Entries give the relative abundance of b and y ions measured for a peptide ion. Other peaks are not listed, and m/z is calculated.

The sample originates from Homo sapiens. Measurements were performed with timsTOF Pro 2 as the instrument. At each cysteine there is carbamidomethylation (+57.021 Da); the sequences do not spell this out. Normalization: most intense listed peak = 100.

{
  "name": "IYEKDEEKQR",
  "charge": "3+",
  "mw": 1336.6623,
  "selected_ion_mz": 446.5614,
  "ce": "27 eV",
  "peaks": {"277.155": [22, "b2"], "280.661": [6, "y4++"], "303.178": [28, "y2"], "345.182": [3, "y5++"], "402.696": [26, "y6++"], "431.272": [77, "y3"], "466.743": [54, "y7++"], "531.265": [33, "y8++"], "560.315": [100, "y4"], "612.796": [28, "y9++"], "689.358": [70, "y5"], "804.385": [97, "y6"], "907.404": [10, "b7"], "932.480": [35, "y7"], "1061.522": [12, "y8"]}
}

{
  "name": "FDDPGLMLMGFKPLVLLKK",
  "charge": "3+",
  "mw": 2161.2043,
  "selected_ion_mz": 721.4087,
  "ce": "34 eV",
  "peaks": {"263.103": [44, "b2"], "275.208": [11, "y2"], "378.130": [85, "b3"], "388.292": [14, "y3"], "405.794": [19, "y7++"], "469.842": [30, "y8++"], "475.182": [16, "b4"], "501.376": [25, "y4"], "532.204": [29, "b5"], "543.376": [56, "y9++"], "571.887": [29, "y10++"], "600.444": [33, "y5"], "637.407": [25, "y11++"], "645.288": [23, "b6"], "693.949": [21, "y12++"], "725.349": [6, "b13++"], "759.469": [52, "y13++"], "776.328": [22, "b7"], "810.581": [30, "y7"], "816.011": [6, "y14++"], "844.522": [47, "y15++"], "889.412": [11, "b8"], "893.048": [100, "y16++"], "938.676": [12, "y8"], "950.562": [32, "y17++"], "1008.075": [31, "y18++"], "1008.557": [25, "b18++"], "1077.474": [6, "b10"], "1085.745": [22, "y9"], "1142.766": [39, "y10"], "1273.807": [19, "y11"], "1386.891": [16, "y12"], "1517.931": [10, "y13"]}
}

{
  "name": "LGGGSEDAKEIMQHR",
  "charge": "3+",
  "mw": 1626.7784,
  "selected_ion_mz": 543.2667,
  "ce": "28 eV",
  "peaks": {"312.178": [37, "y2"], "407.205": [48, "y6++"], "440.236": [41, "y3"], "471.253": [67, "y7++"], "501.230": [48, "b6"], "506.771": [57, "y8++"], "564.285": [100, "y9++"], "571.277": [99, "y4"], "594.782": [28, "b12++"], "616.257": [26, "b7"], "628.806": [54, "y10++"], "672.322": [38, "y11++"], "684.361": [59, "y5"], "700.833": [70, "y12++"], "729.344": [69, "y13++"], "757.854": [65, "y14++"], "813.404": [42, "y6"], "815.389": [27, "b9"], "941.499": [67, "y7"], "1012.536": [43, "y8"], "1127.563": [23, "y9"]}
}

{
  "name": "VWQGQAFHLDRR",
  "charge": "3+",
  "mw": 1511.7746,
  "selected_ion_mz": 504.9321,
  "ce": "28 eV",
  "peaks": {"331.220": [24, "y2"], "446.247": [31, "y3"], "550.291": [65, "y9++"], "614.321": [100, "y10++"], "707.360": [46, "y11++"]}
}

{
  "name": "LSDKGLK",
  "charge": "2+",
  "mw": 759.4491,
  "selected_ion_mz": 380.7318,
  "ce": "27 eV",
  "peaks": {"260.197": [39, "y2"], "317.218": [100, "y3"], "445.313": [85, "y4"], "501.267": [95, "b5"], "560.340": [47, "y5"], "647.372": [100, "y6"]}
}

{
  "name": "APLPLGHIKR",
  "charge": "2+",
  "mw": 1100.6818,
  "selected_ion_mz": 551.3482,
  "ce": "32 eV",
  "peaks": {"282.181": [37, "b3"], "416.298": [92, "y3"], "553.357": [29, "y4"], "610.378": [70, "y5"], "723.462": [79, "y6"], "820.515": [100, "y7"], "933.599": [55, "y8"], "1030.652": [28, "y9"]}
}

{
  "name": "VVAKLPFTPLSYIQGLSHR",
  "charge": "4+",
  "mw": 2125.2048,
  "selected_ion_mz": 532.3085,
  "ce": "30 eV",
  "peaks": {"399.210": [49, "y3"], "511.360": [29, "b5"], "569.315": [100, "y5"], "697.374": [61, "y6"], "810.458": [11, "y7"], "1270.690": [11, "y11"]}
}